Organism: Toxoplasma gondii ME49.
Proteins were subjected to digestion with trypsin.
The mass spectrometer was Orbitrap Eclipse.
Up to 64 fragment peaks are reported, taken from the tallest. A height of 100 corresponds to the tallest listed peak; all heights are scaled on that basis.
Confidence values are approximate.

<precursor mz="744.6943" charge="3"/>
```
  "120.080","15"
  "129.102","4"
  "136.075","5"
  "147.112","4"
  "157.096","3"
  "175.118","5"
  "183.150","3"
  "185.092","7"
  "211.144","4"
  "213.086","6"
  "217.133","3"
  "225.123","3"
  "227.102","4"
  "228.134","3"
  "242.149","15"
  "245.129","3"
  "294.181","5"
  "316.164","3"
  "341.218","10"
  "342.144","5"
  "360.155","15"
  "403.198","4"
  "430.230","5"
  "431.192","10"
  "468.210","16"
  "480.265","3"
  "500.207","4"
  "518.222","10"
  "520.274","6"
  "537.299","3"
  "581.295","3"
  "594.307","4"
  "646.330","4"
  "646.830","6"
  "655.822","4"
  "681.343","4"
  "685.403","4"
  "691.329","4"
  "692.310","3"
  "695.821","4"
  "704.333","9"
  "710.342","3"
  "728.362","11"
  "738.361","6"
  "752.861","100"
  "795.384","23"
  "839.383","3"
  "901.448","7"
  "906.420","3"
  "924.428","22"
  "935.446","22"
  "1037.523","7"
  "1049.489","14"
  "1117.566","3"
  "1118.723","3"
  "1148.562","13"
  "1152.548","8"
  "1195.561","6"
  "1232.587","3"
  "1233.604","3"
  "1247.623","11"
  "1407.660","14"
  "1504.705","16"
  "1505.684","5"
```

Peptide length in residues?
Its length is 23 residues.

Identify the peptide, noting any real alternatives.
DPFASPLPPSADIEGGSGGPAHR, probability 99%

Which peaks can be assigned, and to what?
120.080  immonium F
175.118  y1
183.150  int. PL-CO
185.092  a2
211.144  int. PL
213.086  b2
217.133  int. PF-CO
245.129  int. PF
316.164  int. PFA
342.144  b3-H2O
360.155  b3
403.198  a4
431.192  b4
468.210  int. PPSAD
480.265  y4
500.207  b5-H2O
518.222  b5
581.295  int. PPSADI
594.307  y6
681.343  y7
695.821  y15-NH3^2
704.333  y15^2
710.342  b7-H2O
728.362  b7
738.361  y8
752.861  y16^2
795.384  y9
901.448  y19^2
906.420  y10-H2O
924.428  y10
1037.523  y11
1152.548  y12
1195.561  b12
1407.660  y15
1504.705  y16

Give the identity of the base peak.
The peak at m/z 752.861 comes from y16^2, that is, the last 16 residues (PPSADIEGGSGGPAHR), charge 2+.